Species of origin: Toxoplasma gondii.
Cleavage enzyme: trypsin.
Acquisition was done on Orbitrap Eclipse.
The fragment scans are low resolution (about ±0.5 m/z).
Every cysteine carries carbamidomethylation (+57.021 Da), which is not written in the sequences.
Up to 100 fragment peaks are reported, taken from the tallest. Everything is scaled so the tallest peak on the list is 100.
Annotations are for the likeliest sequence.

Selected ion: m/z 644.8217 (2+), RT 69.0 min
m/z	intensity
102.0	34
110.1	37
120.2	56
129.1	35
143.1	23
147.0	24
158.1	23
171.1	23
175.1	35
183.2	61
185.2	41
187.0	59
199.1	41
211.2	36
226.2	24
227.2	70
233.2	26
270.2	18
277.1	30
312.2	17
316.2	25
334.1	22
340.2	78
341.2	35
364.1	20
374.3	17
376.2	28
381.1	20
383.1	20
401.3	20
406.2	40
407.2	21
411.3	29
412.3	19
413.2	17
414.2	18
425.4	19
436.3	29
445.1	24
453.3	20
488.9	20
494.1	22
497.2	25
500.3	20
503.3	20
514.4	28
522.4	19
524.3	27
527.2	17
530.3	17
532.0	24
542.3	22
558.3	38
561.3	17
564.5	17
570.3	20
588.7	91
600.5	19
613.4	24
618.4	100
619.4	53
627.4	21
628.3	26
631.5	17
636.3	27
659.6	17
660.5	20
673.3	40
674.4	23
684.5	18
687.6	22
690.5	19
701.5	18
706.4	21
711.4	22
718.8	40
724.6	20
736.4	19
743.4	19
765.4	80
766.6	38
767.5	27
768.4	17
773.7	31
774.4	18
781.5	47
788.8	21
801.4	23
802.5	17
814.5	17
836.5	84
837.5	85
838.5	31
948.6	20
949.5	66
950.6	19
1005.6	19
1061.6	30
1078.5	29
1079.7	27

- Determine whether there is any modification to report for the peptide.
  No, nothing to report.

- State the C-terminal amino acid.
  R, that is, arginine.

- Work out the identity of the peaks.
  y1 175.1
y3 406.2
y5 618.4
y6 765.4
y7 836.5
y8 949.5
y9 1078.5
y10++ 588.7
b2 211.2
b3 340.2
b4 453.3
b5 524.3
a2 183.2
a3 312.2
a4 425.4
imm(F) 120.2
y5 13C 619.4
y8 13C 950.6

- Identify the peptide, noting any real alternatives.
  LPEIAFPDACR (very strong)

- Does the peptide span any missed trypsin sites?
  There are none.